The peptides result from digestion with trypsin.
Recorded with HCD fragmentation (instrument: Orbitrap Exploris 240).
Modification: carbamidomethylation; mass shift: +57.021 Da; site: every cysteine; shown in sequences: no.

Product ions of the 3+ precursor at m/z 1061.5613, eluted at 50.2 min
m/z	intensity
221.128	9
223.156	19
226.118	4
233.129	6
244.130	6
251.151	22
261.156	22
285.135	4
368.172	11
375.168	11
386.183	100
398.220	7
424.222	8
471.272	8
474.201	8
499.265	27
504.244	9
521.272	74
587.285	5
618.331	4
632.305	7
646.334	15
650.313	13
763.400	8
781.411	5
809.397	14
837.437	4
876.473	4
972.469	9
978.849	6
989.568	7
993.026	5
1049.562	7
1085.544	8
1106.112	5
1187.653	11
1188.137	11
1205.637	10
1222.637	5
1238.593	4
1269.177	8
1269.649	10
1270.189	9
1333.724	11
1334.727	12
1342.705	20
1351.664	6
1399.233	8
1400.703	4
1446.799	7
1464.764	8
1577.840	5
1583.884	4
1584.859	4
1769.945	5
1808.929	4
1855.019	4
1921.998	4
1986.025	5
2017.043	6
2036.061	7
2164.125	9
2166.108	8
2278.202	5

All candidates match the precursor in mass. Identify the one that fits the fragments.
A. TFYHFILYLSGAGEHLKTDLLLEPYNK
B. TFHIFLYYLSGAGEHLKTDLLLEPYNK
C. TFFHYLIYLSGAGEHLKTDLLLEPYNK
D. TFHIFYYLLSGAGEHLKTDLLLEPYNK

Select D (TFHIFYYLLSGAGEHLKTDLLLEPYNK).

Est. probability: 99%
Assignments: y_2 261.156, y_3 424.222, y_4 521.272, y_5 650.313, y_6 763.400, y_7 876.473, y_8 989.568, y_10 1205.637, y_11 1333.724, y_12 1446.799, y_13 1583.884, y_15 1769.945, y_18 2+ 993.026, y_19 2+ 1049.562, y_20 2+ 1106.112, y_21 2+ 1187.653, y_22 2+ 1269.177, y_24 2+ 1399.233, y_25 3+ 978.849, b_3 386.183, b_4 499.265, b_5 646.334, b_6 809.397, b_7 972.469, b_8 1085.544, b_11 1342.705, y_2-NH3 244.130, y_4-NH3 504.244, y_5-H2O 632.305, b_3-H2O 368.172, a_2 221.128, a_4 471.272, internal HI-CO 223.156, internal HI 251.151, internal FH 285.135, internal PYN 375.168, internal FHI 398.220, internal FYY 474.201, internal IFYY 587.285, y_11 13C 1334.727